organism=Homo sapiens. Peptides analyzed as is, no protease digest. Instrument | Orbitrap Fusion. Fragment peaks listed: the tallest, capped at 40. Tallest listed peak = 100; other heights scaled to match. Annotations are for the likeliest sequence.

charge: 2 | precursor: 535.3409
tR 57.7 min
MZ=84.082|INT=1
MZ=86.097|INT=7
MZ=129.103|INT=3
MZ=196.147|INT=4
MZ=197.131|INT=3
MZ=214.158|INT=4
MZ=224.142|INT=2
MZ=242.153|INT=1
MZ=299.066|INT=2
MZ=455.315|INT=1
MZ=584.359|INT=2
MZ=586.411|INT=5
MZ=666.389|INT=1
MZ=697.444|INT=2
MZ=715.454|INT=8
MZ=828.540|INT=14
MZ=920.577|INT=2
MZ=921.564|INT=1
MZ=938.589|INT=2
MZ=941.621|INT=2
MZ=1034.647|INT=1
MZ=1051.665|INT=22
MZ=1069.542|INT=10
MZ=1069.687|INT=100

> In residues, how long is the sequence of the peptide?
Length: 9 residues.

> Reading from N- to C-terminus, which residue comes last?
That is leucine or isoleucine (L/I).

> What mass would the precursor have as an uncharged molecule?
1068.667 Da, from (m/z − 1.00728) × 2.

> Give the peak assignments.
1069.687 parent+
828.540 y7+
715.454 y6+
86.097 Imm-L/I
586.411 y5+
214.158 a2+
697.444 y6-H2O+
941.621 y8+
224.142 b2-H2O+
920.577 b8-H2O+
938.589 b8+
84.082 Imm-K-NH3
455.315 int GRIK
242.153 b2+
921.564 b8-NH3+

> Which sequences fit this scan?
QLLEGRIKL (95%)

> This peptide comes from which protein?
Protein AATF (AATF, Q9NY61), residues 236 to 244.

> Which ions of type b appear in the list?
b2 and b8.

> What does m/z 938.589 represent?
The ion b8+ accounts for m/z 938.589: the first 8 residues (QLLEGRIK), charge 1+.

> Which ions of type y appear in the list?
y5, y6, y7 and y8.